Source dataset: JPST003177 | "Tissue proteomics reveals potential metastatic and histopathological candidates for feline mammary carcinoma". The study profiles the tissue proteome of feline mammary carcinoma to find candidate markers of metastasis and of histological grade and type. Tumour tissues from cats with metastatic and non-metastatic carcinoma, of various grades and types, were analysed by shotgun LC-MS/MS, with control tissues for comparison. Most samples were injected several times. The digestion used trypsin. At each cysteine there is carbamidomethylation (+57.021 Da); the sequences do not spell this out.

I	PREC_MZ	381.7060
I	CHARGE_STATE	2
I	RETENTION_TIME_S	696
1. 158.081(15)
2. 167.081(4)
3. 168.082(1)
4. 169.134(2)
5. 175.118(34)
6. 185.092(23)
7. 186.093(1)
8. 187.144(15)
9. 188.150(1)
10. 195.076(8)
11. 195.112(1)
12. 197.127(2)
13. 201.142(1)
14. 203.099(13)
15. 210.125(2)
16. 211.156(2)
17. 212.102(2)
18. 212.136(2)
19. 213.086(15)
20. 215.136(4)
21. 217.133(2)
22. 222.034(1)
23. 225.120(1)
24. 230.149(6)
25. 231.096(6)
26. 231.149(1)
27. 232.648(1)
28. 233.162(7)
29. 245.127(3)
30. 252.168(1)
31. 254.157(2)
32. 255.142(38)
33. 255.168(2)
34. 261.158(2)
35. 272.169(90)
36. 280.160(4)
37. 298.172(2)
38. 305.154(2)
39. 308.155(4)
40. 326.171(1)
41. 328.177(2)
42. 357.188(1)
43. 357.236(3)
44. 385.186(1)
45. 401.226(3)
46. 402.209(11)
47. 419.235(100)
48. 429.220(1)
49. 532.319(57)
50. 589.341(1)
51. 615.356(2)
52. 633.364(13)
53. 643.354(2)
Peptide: ETGKTAR - 80%
Precursor neutral mass: 761.397 Da
Labelled peaks:
175.118,y1+
532.319,y5+
633.364,y6+
231.096,b2+
615.356,y6-H2O+
213.086,b2-H2O+
203.099,a2+